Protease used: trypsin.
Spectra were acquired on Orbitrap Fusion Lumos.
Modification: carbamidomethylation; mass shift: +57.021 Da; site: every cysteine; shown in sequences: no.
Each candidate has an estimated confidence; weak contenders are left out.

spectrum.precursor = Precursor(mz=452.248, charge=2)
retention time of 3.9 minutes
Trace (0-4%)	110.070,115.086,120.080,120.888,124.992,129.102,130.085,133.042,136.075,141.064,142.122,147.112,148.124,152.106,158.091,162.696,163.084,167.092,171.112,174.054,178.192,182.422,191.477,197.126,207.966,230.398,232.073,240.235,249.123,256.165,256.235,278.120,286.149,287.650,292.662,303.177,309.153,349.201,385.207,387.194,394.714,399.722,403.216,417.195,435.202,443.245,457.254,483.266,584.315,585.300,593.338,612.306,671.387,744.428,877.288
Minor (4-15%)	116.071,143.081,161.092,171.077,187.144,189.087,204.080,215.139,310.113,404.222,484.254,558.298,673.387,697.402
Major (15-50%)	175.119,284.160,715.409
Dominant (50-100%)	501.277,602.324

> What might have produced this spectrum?
1. STLTPTQR - 0.99

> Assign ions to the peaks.
175.119 (y1+) | 303.177 (y2+) | 404.222 (y3+) | 501.277 (y4+) | 602.324 (y5+) | 715.409 (y6+) | 189.087 (b2+) | 403.216 (b4+) | 158.091 (y1-NH3+) | 286.149 (y2-NH3+) | 387.194 (y3-NH3+) | 483.266 (y4-H2O+) | 484.254 (y4-NH3+) | 584.315 (y5-H2O+) | 585.300 (y5-NH3+) | 292.662 (y5-H2O++) | 697.402 (y6-H2O+) | 349.201 (y6-H2O++) | 399.722 (y7-H2O++) | 171.077 (b2-H2O+) | 284.160 (b3-H2O+) | 385.207 (b4-H2O+) | 161.092 (a2+) | 443.245 (precursor-H2O++) | 187.144 (int TL-CO) | 197.126 (int TL-H2O) | 215.139 (int TL)

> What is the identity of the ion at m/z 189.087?
That peak, m/z 189.087, is b2+: the first 2 residues (ST), charge 1+.